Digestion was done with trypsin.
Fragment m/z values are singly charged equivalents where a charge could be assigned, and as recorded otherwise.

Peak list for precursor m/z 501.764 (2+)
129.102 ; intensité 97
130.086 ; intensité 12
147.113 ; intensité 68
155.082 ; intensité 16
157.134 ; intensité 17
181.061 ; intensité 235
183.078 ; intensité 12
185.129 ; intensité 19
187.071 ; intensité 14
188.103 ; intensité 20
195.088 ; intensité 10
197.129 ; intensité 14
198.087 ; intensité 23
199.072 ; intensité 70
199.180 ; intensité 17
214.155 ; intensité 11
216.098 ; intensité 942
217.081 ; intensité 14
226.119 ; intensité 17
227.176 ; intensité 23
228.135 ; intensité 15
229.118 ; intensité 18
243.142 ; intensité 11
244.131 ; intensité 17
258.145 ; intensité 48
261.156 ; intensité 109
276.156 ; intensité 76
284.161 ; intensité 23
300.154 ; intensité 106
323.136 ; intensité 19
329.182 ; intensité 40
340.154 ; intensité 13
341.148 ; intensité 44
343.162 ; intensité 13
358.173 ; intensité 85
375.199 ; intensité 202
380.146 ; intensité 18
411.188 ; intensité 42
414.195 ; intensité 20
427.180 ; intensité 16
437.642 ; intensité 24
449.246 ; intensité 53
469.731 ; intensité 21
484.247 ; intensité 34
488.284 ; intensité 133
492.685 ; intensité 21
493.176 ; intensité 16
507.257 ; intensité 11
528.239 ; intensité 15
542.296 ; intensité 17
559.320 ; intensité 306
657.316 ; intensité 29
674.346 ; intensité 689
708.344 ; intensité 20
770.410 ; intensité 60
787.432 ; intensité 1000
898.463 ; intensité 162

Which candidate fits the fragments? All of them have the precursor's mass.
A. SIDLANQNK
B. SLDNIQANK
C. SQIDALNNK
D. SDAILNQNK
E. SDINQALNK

Best fit: C

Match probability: 0.99
Matched peaks: y(1) +K (147.113); y(2) +N (261.156); y(3) +N (375.199); y(4) +L (488.284); y(5) +A (559.320); y(6) +D (674.346); y(7) +I (787.432); b(2) +SQ (216.098); b(3) +I (329.182); y(1)-H2O (129.102); y(1)-NH3 (130.086); y(2)-NH3 (244.131); y(3)-NH3 (358.173); y(5)-NH3 (542.296); y(6)-NH3 (657.316); y(7)-NH3 (770.410); y(8)-NH3 (898.463); y(8)-H2O^2 (449.246); b(2)-H2O (198.087); b(2)-NH3 (199.072); b(4)-NH3 (427.180); a(2) (188.103); internal AL-CO (157.134); internal AL (185.129); internal DA (187.071); internal LN (228.135); internal ID (229.118); internal IDA (300.154)